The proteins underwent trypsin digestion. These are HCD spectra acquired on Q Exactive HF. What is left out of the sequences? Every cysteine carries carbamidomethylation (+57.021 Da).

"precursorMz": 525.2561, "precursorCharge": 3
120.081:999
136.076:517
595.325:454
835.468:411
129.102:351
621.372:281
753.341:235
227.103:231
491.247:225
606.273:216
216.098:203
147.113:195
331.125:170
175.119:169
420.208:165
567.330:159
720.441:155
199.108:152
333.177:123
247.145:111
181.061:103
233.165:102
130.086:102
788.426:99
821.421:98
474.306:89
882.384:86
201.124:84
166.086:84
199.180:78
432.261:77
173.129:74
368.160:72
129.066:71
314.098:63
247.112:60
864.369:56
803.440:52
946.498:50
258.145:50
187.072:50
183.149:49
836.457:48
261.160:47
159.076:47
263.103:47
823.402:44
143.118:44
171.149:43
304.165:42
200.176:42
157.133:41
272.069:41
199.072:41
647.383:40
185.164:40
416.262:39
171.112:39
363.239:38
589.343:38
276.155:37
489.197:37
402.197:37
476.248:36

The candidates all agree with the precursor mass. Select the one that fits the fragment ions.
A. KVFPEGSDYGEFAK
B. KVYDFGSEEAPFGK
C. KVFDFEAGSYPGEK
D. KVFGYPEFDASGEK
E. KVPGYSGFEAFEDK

D
Matched b and y ion counts: 1 for A, 1 for B, 4 for C, 11 for D and 1 for E.

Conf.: 0.99
Identified fragments: 120.081 (F immonium) | 129.102 (y1-H2O) | 130.086 (y1-NH3) | 136.076 (Y immonium) | 147.113 (y1) | 159.076 (int(AS)) | 187.072 (int(DA)) | 199.108 (int(PE-CO)) | 200.176 (a2) | 227.103 (int(PE)) | 247.145 (int(VF)) | 258.145 (y2-H2O) | 263.103 (int(FD)) | 276.155 (y2) | 304.165 (int(VFG)) | 333.177 (y3) | 368.160 (int(FGY)) | 402.197 (y4-H2O) | 420.208 (y4) | 432.261 (b4) | 489.197 (int(PEFD)) | 491.247 (y5) | 567.330 (a5) | 595.325 (b5) | 606.273 (y6) | 753.341 (y7) | 821.421 (b7) | 864.369 (y8-H2O) | 882.384 (y8)
Probable second peptide in the scan: SQDVFTVVR (2+, m/z 525.78): 175.119 (y1) | 216.098 (b2) | 331.125 (b3) | 474.306 (y4) | 621.372 (y5) | 720.441 (y6) | 835.468 (y7)